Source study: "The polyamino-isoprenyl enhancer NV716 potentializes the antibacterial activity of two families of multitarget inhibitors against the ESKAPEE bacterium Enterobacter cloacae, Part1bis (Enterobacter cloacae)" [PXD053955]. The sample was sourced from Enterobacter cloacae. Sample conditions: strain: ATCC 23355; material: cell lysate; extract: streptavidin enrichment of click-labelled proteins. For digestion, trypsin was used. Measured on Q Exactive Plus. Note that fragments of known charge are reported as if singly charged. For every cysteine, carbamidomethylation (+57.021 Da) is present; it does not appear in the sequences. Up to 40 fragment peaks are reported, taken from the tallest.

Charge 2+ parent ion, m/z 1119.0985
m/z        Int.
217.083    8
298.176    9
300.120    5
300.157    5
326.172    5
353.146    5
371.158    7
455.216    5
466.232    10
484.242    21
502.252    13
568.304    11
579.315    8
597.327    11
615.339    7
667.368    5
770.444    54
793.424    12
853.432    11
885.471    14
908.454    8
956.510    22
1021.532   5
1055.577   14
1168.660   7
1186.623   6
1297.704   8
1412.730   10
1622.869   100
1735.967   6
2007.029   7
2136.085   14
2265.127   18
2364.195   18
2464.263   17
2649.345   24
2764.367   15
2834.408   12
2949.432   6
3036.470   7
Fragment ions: 770.444 = y7; 885.471 = y8; 956.510 = y9; 1055.577 = y10; 1168.660 = y11; 1297.704 = y12; 1412.730 = y13; 1622.869 = y15; 1735.967 = y16; 300.157 = b3; 502.252 = b5; 615.339 = b6; 484.242 = b5-H2O; 597.327 = b6-H2O; 217.083 = internal-DT; 326.172 = internal-PLD; 455.216 = internal-PLDE; 568.304 = internal-PLDEL; 667.368 = internal-PLDELV
Matches: {"IADTTLPLDELVADPVQAVEK": "99%"}
Mods: none | Chemical formula: C99H165N23O35 | Precursor mass error: -0.6 ppm | Bonds covered: 10 of 20 | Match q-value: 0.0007 | Residues whose order the peaks leave open: I1-D3, P7-L8, P15-K21